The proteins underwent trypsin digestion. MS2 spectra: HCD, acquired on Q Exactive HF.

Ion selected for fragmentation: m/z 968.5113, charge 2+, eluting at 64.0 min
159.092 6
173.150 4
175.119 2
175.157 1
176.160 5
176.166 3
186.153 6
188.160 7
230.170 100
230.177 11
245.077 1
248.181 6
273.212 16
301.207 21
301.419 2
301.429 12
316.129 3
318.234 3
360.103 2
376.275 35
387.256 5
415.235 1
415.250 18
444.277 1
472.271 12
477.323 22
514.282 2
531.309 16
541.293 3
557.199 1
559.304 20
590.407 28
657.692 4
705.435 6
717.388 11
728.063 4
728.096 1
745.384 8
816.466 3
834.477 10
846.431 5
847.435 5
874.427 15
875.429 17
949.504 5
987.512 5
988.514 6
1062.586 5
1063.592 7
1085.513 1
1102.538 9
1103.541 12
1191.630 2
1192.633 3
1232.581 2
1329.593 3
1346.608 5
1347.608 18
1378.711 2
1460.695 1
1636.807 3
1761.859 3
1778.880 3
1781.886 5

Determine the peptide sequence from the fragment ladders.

For precursor m/z 968.5113 and charge 2+: neutral mass 1935.008 Da.

Here is the y series, read from the C-terminus and starting from water plus a proton (19.018):
y1 376.275: +357.257 = K(+229.16)
y2 477.323: +101.048 = T
y3 590.407: +113.084 = L/I
y4 705.435: +115.028 = D
y5 834.477: +129.042 = E
y6 949.504: +115.027 = D
y7 1062.586: +113.082 = L/I
y8 1191.630: +129.044 = E
MH+ exceeds the last y ion by 744.39, corresponding to a gap of unknown composition

Start at 1.007 (a proton) and follow the b series from the N-terminus:
b1 301.207: +300.200 = A with the terminal +229.16
b2 415.250: +114.043 = N
b3 472.271: +57.021 = G
b4 559.304: +87.033 = S
b5 745.384: +186.080 = W
b6 874.427: +129.043 = E
b7 987.512: +113.085 = L/I
b8 1102.538: +115.026 = D
b10 1346.608: +244.070 = possibly D + E, or M(+15.99) + P (order not shown)
From the last b ion to the whole peptide (MH+ - H2O): 571.40 = a gap of unknown composition

Matched peptide: (tmt)-ANGSWELDEDLTK(tmt). Calculated mass: 1934.999 Da. The mass differences alone cannot distinguish L from I.

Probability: 0.99
Peak assignments: 159.092: immonium W, 230.170: cleaved tag, 245.077: int DE, 273.212: a1, 301.207: b1, 316.129: int WE, 360.103: int DED, 376.275: y1, 387.256: a2, 415.250: b2, 444.277: a3, 472.271: b3, 477.323: y2, 531.309: a4, 541.293: b4-H2O, 559.304: b4, 590.407: y3, 705.435: y4, 717.388: a5, 745.384: b5, 816.466: y5-H2O, 834.477: y5, 846.431: a6, 874.427: b6, 949.504: y6, 987.512: b7, 988.514: b7 M+1, 1062.586: y7, 1085.513: b8-NH3, 1102.538: b8, 1103.541: b8 M+1, 1191.630: y8, 1346.608: b10